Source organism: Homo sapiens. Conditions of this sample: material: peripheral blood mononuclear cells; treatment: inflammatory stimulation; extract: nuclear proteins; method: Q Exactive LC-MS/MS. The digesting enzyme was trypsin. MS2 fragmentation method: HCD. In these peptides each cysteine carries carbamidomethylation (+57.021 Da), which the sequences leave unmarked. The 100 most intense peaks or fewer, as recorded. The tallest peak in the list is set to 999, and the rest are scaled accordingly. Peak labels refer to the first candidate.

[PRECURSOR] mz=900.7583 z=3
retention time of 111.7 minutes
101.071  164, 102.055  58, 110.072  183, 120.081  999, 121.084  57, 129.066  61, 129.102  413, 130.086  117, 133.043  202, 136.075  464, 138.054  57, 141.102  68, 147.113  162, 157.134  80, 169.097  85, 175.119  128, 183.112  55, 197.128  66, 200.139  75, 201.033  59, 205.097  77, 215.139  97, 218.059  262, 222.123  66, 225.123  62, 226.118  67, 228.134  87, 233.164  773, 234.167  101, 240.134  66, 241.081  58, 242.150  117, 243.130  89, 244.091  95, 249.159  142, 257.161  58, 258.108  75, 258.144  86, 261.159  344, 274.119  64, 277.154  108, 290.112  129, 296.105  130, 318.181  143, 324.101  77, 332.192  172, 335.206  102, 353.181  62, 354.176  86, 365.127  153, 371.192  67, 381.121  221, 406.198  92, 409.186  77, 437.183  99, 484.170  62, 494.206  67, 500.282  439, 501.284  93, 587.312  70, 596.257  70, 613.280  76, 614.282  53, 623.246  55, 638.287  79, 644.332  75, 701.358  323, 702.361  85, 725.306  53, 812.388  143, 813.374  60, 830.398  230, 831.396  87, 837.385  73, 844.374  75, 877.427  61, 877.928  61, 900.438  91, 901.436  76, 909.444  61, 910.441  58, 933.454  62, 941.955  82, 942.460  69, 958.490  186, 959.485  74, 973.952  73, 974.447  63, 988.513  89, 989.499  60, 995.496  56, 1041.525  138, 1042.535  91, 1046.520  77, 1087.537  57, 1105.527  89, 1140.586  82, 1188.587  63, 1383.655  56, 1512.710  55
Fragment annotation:
* 147.113 = y1
* 332.192 = y3
* 500.282 = y5
* 587.312 = y6
* 644.332 = y7
* 701.358 = y8
* 830.398 = y9
* 958.490 = y10
* 1105.527 = y11
* 909.444 = y17²⁺
* 973.952 = y18²⁺
* 261.159 = b2
* 318.181 = b3
* 129.102 = y1-H2O
* 130.086 = y1-NH3
* 257.161 = y2-H2O
* 258.144 = y2-NH3
* 812.388 = y9-H2O
* 813.374 = y9-NH3
* 1041.525 = y11-CH4SO
* 844.374 = y16-NH3²⁺
* 941.955 = y18-CH4SO²⁺
* 233.164 = a2
* 129.066 = internal AG
* 141.102 = internal PA-CO
* 169.097 = internal PA
* 205.097 = internal FG
* 218.059 = internal GC
* 226.118 = internal PAG
* 242.150 = internal LQ
* 244.091 = internal EN
* 249.159 = internal YI-CO
* 258.108 = internal QE
* 277.154 = internal YI
* 296.105 = internal CY-CO
* 324.101 = internal CY
* 353.181 = internal ELQ-H2O
* 354.176 = internal PAGQ
* 365.127 = internal FGC
* 371.192 = internal ELQ
* 381.121 = internal GCY
* 406.198 = internal YIE
* 437.183 = internal CYI
* 494.206 = internal GCYI
* 101.071 = immonium Q
* 102.055 = immonium E
* 120.081 = immonium F
* 133.043 = immonium C(cam)
* 136.075 = immonium Y
* 121.084 = immonium F+i
* 234.167 = a2+i
* 501.284 = y5+i
* 702.361 = y8+i
* 831.396 = y9+i
* 942.460 = y18-CH4SO²⁺+i
* 959.485 = y10+i
* 974.447 = y18²⁺+i
* 1042.535 = y11-CH4SO+i
Proposed peptide: LFGCYIELQENEVM[Oxidation]KEGGSPAGQK
Probability correct: 99%
Chemical formula: C116H182N30O40S2
Monoisotopic mass: 2699.2571 Da
Error: -1.5 ppm
Explained intensity: 75%
Bonds covered: 13 of 23
Order not fixed by the main ion series: L1-F2, C4-I6, L8-V13, P20-A21, G22-Q23